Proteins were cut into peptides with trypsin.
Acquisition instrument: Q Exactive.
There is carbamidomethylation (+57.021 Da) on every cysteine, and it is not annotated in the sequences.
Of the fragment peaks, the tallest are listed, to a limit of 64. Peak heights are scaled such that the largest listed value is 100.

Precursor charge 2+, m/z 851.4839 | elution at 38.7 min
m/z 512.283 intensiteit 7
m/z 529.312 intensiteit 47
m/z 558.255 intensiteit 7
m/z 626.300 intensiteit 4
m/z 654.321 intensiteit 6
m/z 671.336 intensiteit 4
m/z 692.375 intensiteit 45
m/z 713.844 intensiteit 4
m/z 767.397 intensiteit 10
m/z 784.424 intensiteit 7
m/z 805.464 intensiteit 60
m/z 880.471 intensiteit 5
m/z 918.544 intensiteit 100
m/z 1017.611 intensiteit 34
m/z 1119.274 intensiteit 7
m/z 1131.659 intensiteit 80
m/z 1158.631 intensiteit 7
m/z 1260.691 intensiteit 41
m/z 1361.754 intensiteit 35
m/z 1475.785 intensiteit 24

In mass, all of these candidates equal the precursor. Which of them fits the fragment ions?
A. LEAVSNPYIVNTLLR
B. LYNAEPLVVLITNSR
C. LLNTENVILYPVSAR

Candidate C. Compare the matched b and y ions: 0 for A, 0 for B and 10 for C.

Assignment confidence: very high, 99%
Peak assignments: 512.283 -> y_5-NH3, 529.312 -> y_5, 692.375 -> y_6, 767.397 -> b_7-NH3, 784.424 -> b_7, 805.464 -> y_7, 880.471 -> b_8-NH3, 918.544 -> y_8, 1017.611 -> y_9, 1131.659 -> y_10, 1260.691 -> y_11, 1361.754 -> y_12, 1475.785 -> y_13